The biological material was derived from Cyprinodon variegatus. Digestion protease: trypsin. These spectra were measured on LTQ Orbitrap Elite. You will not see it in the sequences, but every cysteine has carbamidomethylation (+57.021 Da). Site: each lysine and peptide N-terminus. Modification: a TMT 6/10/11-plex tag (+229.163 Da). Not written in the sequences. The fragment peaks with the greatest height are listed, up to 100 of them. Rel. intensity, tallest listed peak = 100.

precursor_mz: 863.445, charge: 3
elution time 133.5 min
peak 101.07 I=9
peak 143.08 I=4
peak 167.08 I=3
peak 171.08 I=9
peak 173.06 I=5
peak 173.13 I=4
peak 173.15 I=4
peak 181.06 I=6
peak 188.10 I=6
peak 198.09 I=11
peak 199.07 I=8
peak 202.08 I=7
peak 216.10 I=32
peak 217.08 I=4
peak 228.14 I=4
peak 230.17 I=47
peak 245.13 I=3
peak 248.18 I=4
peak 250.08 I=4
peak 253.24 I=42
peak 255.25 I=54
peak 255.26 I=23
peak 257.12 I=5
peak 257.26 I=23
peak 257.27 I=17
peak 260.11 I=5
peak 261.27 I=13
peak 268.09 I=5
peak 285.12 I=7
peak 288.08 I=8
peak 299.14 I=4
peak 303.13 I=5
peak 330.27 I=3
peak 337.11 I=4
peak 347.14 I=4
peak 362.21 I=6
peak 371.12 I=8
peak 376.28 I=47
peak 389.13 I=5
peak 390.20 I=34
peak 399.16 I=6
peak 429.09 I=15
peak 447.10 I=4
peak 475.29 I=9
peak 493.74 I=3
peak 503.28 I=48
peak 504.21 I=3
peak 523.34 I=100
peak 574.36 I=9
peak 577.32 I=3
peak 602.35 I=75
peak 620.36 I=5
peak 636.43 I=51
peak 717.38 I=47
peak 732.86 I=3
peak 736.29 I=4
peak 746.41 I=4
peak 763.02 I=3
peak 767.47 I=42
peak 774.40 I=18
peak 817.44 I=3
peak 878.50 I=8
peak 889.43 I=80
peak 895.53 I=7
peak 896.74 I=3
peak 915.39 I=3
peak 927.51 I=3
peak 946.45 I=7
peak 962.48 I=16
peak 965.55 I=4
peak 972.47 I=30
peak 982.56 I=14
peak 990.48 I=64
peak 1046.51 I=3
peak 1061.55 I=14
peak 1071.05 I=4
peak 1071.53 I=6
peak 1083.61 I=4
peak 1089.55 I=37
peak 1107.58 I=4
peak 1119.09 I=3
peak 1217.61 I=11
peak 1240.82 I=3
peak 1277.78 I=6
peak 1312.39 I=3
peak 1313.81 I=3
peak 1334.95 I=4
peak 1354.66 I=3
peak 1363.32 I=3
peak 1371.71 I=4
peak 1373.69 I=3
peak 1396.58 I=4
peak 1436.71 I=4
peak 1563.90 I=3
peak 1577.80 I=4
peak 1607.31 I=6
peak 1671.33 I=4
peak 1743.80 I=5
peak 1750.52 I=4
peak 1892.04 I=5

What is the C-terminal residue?
Lysine, written K.

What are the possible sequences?
CLVN[Deamidated]GDTVQSSNTSQMIFK (99%)

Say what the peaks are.
101.07: imm Q
173.06: int N[Deamidated]G
188.10: int QS-CO
198.09: int QS-H2O
199.07: int DT-H2O
202.08: int SN
216.10: int QS
217.08: int DT
228.14: int VQ
230.17: cleaved tag
245.13: int MI
260.11: int QM
285.12: int QSS-H2O
288.08: int N[Deamidated]GD
303.13: int QSS
347.14: int SQM
362.21: a1
376.28: y1
389.13: int N[Deamidated]GDT
390.20: b1
475.29: a2
503.28: b2
523.34: y2
574.36: a3
602.35: b3
636.43: y3
717.38: b4
746.41: a5
767.47: y4
774.40: b5
878.50: y5-NH3
889.43: b6
895.53: y5
962.48: a7
972.47: b7-H2O
982.56: y6
990.48: b7
1061.55: a8
1071.53: b8-H2O
1083.61: y7
1089.55: b8
1217.61: b9
1371.71: y10

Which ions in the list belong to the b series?
b1, b2, b3, b4, b5, b6, b7, b8 and b9.

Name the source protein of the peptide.
Fumarylacetoacetate hydrolase domain containing 2A (A0A3Q2FGK7), residues 244 to 262.